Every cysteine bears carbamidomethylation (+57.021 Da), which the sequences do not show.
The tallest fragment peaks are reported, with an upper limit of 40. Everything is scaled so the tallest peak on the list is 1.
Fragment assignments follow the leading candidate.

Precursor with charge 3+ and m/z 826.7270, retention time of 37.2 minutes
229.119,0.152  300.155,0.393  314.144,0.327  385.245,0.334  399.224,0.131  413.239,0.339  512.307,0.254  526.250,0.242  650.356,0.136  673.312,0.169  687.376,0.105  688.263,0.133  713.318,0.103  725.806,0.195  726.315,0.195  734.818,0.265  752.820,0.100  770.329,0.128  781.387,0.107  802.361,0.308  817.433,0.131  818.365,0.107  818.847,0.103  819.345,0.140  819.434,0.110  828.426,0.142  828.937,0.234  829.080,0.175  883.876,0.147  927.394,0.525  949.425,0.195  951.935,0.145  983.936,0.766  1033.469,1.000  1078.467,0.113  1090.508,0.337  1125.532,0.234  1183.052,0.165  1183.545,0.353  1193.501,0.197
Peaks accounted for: {"883.876": "y15^2", "927.394": "y16^2", "983.936": "y17^2", "1033.469": "y18^2", "1125.532": "y20^2", "1183.052": "y21^2", "229.119": "b2", "300.155": "b3", "413.239": "b4", "512.307": "b5", "951.935": "y17-64^2", "385.245": "a4", "399.224": "int DAIV", "1183.545": "y21^2+i"}
Assignment: IDAIVISTQHDDFDTEAEM[+15.9949]LAK (90%)
Modifications: oxidation on M19
Chemical formula: C106H168N26O40S
Calculated mass: 2477.1632 Da
Matched intensity: 52%
Backbone bonds with an ion: 7 of 21
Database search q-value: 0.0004
Source protein: S-adenosylmethionine synthase (metK, A0AAC9GIJ6)
Location: 182-203
Residues the ladder does not order: T8-K22
Probably co-isolated: NAQFDEFEFSYEK (2+, m/z 827.36): b3 314.144, y4 526.250, y6 802.361, y7 949.425, y8 1078.467, y9 1193.501

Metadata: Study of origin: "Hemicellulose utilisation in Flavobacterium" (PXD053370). The sample was taken from Flavobacterium sp. F52. Digestion of the proteins employed trypsin. The instrument in this experiment was Orbitrap Fusion.